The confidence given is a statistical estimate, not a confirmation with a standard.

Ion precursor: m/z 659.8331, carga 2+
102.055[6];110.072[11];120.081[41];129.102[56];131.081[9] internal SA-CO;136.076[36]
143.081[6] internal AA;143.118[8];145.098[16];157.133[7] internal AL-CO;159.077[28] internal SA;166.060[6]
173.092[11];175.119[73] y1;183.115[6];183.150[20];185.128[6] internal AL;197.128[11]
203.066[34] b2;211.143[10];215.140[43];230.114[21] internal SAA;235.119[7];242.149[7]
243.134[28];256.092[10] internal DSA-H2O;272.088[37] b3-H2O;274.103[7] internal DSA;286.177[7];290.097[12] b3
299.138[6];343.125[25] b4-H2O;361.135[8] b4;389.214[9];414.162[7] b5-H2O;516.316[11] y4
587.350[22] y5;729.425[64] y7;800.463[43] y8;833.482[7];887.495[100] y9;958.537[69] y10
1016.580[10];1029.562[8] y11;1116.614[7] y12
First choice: SDSAASAAAALLDR (secure, 99%)
Modified residues: none; Monoisotopic mass: 1317.6525 Da; Intensity explained: 63%; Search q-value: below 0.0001; Neutral mass: 1317.652 Da; Residues whose order the peaks leave open: S1-D2, L11-D13

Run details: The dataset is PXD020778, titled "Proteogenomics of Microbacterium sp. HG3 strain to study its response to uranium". The sample material stems from Microbacterium sp. Experimental condition: strain: HG3. The protease used was trypsin. Tandem mass spectra were obtained on Q Exactive HF.